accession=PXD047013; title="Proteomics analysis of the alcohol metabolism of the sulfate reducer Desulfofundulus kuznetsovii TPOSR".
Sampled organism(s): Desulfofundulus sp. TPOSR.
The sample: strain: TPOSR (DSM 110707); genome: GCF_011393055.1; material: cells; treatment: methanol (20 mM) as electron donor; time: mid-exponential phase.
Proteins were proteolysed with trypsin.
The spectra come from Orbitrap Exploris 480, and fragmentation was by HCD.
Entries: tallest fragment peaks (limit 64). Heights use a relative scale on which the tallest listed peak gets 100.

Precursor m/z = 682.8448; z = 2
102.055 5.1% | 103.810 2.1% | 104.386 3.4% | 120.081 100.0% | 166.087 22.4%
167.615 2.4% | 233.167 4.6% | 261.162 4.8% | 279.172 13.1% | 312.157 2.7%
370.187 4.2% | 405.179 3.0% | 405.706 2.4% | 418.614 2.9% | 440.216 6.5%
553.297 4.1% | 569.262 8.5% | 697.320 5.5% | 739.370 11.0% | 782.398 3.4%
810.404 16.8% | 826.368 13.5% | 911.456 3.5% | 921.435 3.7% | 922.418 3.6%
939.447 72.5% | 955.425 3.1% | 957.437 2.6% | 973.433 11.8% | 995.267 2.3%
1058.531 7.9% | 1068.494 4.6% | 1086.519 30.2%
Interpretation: IPVDQEGAEFLF
Probability: 99%
Molecular formula: C64H93N13O20 | Monoisotopic mass: 1363.6660 Da | Share of listed intensity explained: 81% | Bonds covered: 6 of 11 | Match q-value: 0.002 | Precursor neutral mass: 1363.675 Da | Specificity: one end was not made by the enzyme | Stretches of unproven order: I1-Q5, E6-G7
Annotation:
102.055 5.1% "imm E" | 103.810 2.1% "n/a" | 104.386 3.4% "n/a" | 120.081 100.0% "imm F" | 166.087 22.4% "y1"
167.615 2.4% "n/a" | 233.167 4.6% "n/a" | 261.162 4.8% "y2-H2O" | 279.172 13.1% "y2" | 312.157 2.7% "PVD internal"
370.187 4.2% "n/a" | 405.179 3.0% "GAEF internal" | 405.706 2.4% "n/a" | 418.614 2.9% "n/a" | 440.216 6.5% "PVDQ internal"
553.297 4.1% "b5" | 569.262 8.5% "PVDQE internal" | 697.320 5.5% "n/a" | 739.370 11.0% "b7" | 782.398 3.4% "n/a"
810.404 16.8% "b8" | 826.368 13.5% "n/a" | 911.456 3.5% "a9" | 921.435 3.7% "b9-H2O" | 922.418 3.6% "b9-NH3"
939.447 72.5% "b9" | 955.425 3.1% "n/a" | 957.437 2.6% "n/a" | 973.433 11.8% "n/a" | 995.267 2.3% "n/a"
1058.531 7.9% "n/a" | 1068.494 4.6% "b10-H2O" | 1086.519 30.2% "b10"